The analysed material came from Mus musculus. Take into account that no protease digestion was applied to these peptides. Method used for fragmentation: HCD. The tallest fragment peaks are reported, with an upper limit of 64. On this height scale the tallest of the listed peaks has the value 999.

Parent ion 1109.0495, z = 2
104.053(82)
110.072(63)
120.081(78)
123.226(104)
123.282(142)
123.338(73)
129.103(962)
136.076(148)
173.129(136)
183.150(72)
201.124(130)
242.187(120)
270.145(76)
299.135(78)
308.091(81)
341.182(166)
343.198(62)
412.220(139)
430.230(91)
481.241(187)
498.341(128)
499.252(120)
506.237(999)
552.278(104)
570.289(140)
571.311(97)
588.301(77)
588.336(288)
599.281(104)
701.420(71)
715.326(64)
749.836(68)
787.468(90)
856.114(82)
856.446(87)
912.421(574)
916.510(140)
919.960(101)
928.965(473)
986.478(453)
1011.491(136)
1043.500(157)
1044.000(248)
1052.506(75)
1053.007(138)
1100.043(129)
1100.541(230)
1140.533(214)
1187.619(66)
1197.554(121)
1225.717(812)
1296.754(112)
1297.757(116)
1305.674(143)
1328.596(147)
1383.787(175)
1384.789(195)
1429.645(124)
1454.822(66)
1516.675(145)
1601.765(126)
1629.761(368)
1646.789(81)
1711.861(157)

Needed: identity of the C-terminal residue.
Leucine or isoleucine (L/I).

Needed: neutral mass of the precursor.
2216.084 Da; that is (m/z − 1.00728) times 2.

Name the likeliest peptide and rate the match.
[+42.0106]-SYGRPPPDVEGMTSLKVDNL [99%]

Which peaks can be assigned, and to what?
- imm. M, 104.053
- imm. Y, 136.076
- int SL-CO, 173.129
- int SL, 201.124
- int LK, 242.187
- int KVD, 343.198
- b4, 506.237
- y5-NH3, 571.311
- y5, 588.336
- b11(2+), 599.281
- y6, 701.420
- b13(2+), 715.326
- b14-H2O(2+), 749.836
- b8, 912.421
- b17-H2O(2+), 919.960
- b17(2+), 928.965
- b18(2+), 986.478
- b9, 1011.491
- b19(2+), 1043.500
- b19(2+)+i, 1044.000
- parent-H2O(2+), 1100.043
- parent-NH3(2+), 1100.541
- b10, 1140.533
- b11, 1197.554
- y12, 1305.674
- b12, 1328.596
- b13, 1429.645
- b14, 1516.675
- a15, 1601.765
- b15, 1629.761
- y16, 1711.861

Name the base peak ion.
Identity of m/z 506.237: b4 - the first 4 residues (SYGR), charge 1+.

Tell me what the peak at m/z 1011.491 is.
Ion: b9. m/z: 1011.491. Corresponds to the first 9 residues (SYGRPPPDV), charge 1+.

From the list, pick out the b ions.
b4, b8, b9, b10, b11, b12, b13, b14, b15, b17, b18 and b19.